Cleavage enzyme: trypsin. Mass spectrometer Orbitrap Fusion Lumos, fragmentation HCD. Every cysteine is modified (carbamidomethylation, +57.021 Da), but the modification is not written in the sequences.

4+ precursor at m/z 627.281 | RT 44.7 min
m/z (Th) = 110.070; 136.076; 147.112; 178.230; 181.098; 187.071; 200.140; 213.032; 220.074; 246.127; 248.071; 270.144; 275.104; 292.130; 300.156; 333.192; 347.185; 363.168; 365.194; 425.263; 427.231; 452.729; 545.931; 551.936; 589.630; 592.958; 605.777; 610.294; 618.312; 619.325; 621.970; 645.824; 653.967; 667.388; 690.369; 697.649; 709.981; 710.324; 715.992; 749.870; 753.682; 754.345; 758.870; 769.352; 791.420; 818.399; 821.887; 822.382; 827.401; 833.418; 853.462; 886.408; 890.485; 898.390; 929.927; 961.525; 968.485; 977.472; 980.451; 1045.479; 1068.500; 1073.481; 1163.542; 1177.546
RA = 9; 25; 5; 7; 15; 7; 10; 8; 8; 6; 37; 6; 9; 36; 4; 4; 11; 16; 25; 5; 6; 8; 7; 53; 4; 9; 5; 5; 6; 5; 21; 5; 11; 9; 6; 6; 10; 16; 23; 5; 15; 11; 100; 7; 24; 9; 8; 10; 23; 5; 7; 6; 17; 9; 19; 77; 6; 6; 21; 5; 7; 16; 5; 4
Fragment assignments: b2 (248.071), y18³⁺ (715.992), y16²⁺ (980.451), y15²⁺ (929.927), y18²⁺ (1073.481), y19³⁺ (753.682), y16³⁺ (653.967), y13²⁺ 13C (822.382), y5 (667.388), imm(H) (110.070), y13²⁺ (821.887), a2 (220.074), y7 (853.462), y14²⁺ (886.408), y8 (968.485), y7²⁺ (427.231), y3 (425.263), internal IGE (300.156)
Leading candidate: SCIGETSETRQCEDGELEHLR (almost certain, 99%)
Chemical formula: C98H160N32O41S2
Calculated monoisotopic mass: 2505.0860 Da
Share of listed intensity explained: 25%
Order not shown by the fragments: S1-C2, G4-E5, T9-E13, G15-E16, L17-E18, H19-R21